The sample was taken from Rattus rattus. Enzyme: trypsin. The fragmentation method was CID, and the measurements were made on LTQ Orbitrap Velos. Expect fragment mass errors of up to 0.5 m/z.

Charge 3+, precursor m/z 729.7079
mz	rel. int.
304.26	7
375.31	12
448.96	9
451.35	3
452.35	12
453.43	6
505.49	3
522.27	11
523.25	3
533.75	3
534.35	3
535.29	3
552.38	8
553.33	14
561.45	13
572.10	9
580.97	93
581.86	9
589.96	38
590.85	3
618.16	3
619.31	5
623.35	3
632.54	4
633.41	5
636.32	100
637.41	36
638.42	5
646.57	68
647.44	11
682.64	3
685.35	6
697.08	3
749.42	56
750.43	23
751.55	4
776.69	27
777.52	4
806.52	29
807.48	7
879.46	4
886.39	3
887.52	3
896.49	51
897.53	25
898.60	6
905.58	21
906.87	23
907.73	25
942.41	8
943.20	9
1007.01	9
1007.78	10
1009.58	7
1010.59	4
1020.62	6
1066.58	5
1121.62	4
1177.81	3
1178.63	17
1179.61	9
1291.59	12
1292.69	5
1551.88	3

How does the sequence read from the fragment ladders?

In neutral form, the 3+ precursor at m/z 729.7079 has a mass of 2186.102 Da.

In the y series, reading runs from the C-terminus and begins at water plus a proton (19.018):
y2 304.26: +285.24 = a gap, perhaps E + R, or V + W
y3 375.31: +71.05 = A
y4 522.27: +146.96 = a mass that would fit F, or M(+15.99)
y5 636.32: +114.05 = N
y6 749.42: +113.10 = L/I
y7 896.49: +147.07 = F
y8 1009.58: +113.09 = L/I
y9 1066.58: +57.00 = G
What is left from the last y ion to MH+: 1120.53 = a stretch of undetermined residues

b-ion ladder, read starting at the N-terminus, from a single proton (1.007):
b1 452.35: +451.34 = a mass that would fit F, or M(+15.99), after taking off the terminal +304.21
b2 553.33: +100.98 = T
b? 806.52: +253.19 = a gap, perhaps P + R
b? 905.58: +99.06 = V
b? 1020.62: +115.04 = D
b? 1121.62: +101.00 = T
b? 1178.63: +57.01 = G
b? 1291.59: +112.96 = L/I
b? 1551.88: +260.29 = a gap, perhaps E + M, or F + L/I, or L/I + M(+15.99), or P + Y

Reading, N- to C-terminus: <451.34>T<253.19>VDTGLFLN<146.96>A<285.24> (unresolved stretches are given as masses). I and L are not distinguished.

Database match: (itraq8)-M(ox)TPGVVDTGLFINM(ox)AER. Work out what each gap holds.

(itraq8)-M(ox) accounts for the 451.34 gap (calc. 451.241).
PGV accounts for the 253.19 gap (calc. 253.143).
M(ox) accounts for the 146.96 gap (calc. 147.035).
ER accounts for the 285.24 gap (calc. 285.144).
The whole peptide comes to 2186.102 Da, against 2186.102 measured.

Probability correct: 0.99
Peaks accounted for:
y2: 304.26
y3: 375.31
y7 2+: 448.96
b1: 452.35
y8 2+: 505.49
y4: 522.27
y4 isotope: 523.25
y9 2+: 533.75
b8-H2O 2+: 552.38
b2: 553.33
b8 2+: 561.45
b9-H2O 2+: 580.97
b9 2+: 589.96
y5-NH3: 619.31
y5: 636.32
y5 isotope: 637.41
b10 2+: 646.57
y6: 749.42
y6 isotope: 750.43
b12 2+: 776.69
b5: 806.52
b5 isotope: 807.48
y7-NH3: 879.46
b6-H2O: 887.52
y7: 896.49
y7 isotope: 897.53
b6: 905.58
b14 2+: 906.87
b16 2+: 1007.01
y8: 1009.58
y8 isotope: 1010.59
b7: 1020.62
y9: 1066.58
b8: 1121.62
b9: 1178.63
b9 isotope: 1179.61
b10: 1291.59
b10 isotope: 1292.69
b12: 1551.88